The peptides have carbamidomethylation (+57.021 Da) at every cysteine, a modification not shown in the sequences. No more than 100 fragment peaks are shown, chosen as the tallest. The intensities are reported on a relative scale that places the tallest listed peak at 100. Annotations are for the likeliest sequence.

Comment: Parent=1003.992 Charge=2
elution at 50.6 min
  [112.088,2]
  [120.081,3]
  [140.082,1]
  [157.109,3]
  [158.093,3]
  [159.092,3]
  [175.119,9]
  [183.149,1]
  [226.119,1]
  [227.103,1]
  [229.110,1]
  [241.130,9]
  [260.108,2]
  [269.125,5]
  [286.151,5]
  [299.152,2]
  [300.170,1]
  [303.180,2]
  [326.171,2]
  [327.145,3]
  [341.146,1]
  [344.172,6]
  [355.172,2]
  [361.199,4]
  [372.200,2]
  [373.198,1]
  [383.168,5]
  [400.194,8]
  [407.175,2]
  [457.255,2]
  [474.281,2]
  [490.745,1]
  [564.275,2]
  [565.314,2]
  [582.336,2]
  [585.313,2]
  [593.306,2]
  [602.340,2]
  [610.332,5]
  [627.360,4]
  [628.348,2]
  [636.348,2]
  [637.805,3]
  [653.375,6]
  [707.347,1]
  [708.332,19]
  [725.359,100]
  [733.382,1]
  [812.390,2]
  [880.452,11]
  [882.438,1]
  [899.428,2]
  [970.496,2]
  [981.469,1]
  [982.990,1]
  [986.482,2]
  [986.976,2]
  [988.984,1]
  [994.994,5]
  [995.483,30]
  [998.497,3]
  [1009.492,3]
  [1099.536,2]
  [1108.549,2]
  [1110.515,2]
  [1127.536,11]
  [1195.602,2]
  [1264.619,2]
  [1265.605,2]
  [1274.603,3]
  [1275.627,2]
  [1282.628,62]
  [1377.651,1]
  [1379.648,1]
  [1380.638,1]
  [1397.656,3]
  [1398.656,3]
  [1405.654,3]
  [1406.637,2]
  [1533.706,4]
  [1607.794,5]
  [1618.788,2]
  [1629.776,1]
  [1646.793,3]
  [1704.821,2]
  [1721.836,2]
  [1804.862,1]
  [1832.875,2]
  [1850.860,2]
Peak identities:
| m/z | ion |
|---|---|
| 112.088 | immonium R-NH3 |
| 120.081 | immonium F |
| 157.109 | y1-H2O |
| 158.093 | y1-NH3 |
| 159.092 | immonium W |
| 175.119 | y1 |
| 260.108 | int. MQ |
| 269.125 | b2-NH3 |
| 286.151 | b2 |
| 300.170 | int. IW |
| 326.171 | int. PLD |
| 341.146 | int. ENP |
| 344.172 | y2-NH3 |
| 361.199 | y2 |
| 372.200 | a3 |
| 383.168 | b3-NH3 |
| 400.194 | b3 |
| 407.175 | int. FMQ |
| 457.255 | y3-NH3 |
| 474.281 | y3 |
| 490.745 | b9-H2O++ |
| 564.275 | b10++ |
| 582.336 | a5 |
| 585.313 | y4-NH3 |
| 593.306 | b5-NH3 |
| 602.340 | y4 |
| 610.332 | b5 |
| 637.805 | b11++ |
| 707.347 | b6-H2O |
| 708.332 | b6-NH3 |
| 725.359 | b6 |
| 733.382 | y5 |
| 812.390 | b7 |
| 880.452 | y6 |
| 899.428 | b8 |
| 970.496 | a9 |
| 981.469 | b9-NH3 |
| 994.994 | parent-H2O++ |
| 995.483 | parent-NH3++ |
| 998.497 | b9 |
| 1009.492 | y7 |
| 1099.536 | a10 |
| 1110.515 | b10-NH3 |
| 1127.536 | b10 |
| 1195.602 | y9 |
| 1264.619 | y10-H2O |
| 1265.605 | y10-NH3 |
| 1274.603 | b11 |
| 1282.628 | y10 |
| 1377.651 | a12 |
| 1379.648 | y11-H2O |
| 1380.638 | y11-NH3 |
| 1397.656 | y11 |
| 1398.656 | y11 iso1 |
| 1405.654 | b12 |
| 1533.706 | b13 |
| 1607.794 | y13 |
| 1618.788 | a14 |
| 1629.776 | b14-NH3 |
| 1646.793 | b14 |
| 1704.821 | y14-NH3 |
| 1721.836 | y14 |
| 1804.862 | a15 |
| 1832.875 | b15 |
Best hit: RENPLDSSVEFMQIWR - firm
Elemental formula: C88H135N25O27S; Backbone bonds with an ion: 13 of 15; Protein's organism: Homo sapiens; Measured neutral mass: 2005.969 Da; Residues whose order the peaks leave open: R1-E2, P4-L5

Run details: The sample derives from Homo sapiens. Peptides were produced with trypsin as the protease. The fragments were produced by HCD.